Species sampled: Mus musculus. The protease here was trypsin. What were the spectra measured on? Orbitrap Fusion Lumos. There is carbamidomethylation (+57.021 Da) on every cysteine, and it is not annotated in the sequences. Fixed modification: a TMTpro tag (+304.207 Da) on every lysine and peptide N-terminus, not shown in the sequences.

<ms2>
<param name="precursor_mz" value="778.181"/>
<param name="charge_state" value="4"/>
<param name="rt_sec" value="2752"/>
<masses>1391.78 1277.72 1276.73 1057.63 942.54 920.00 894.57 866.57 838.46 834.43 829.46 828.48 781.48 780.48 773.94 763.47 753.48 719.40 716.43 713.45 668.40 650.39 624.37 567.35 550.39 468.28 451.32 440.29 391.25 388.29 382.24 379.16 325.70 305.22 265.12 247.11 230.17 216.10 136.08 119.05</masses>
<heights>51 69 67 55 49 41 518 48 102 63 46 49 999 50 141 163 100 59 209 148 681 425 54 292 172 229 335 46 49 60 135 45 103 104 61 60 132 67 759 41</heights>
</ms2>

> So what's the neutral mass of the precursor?
3108.695 Da, i.e. (m/z − 1.00728) × 4.

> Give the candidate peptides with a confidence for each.
YVTLIYTNYENGKNDYVK
Reliability: almost certain

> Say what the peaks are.
- 451.32: y1
- 550.39: y2
- 713.45: y3
- 828.48: y4
- 716.43: y7++
- 468.28: b1
- 567.35: b2
- 668.40: b3
- 781.48: b4
- 894.57: b5
- 1057.63: b6
- 829.46: y9-NH3++
- 650.39: b3-H2O
- 763.47: b4-H2O
- 440.29: a1
- 753.48: a4
- 866.57: a5
- 216.10: int TN
- 247.11: int YT-H2O
- 265.12: int YT
- 379.16: int YTN
- 719.40: int GKND
- 136.08: immonium Y
- 305.22: intact tag

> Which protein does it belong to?
Glutathione S-transferase P 1 (Gstp1, P19157), residues 104 to 121.

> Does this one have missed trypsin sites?
1 skipped, after K13.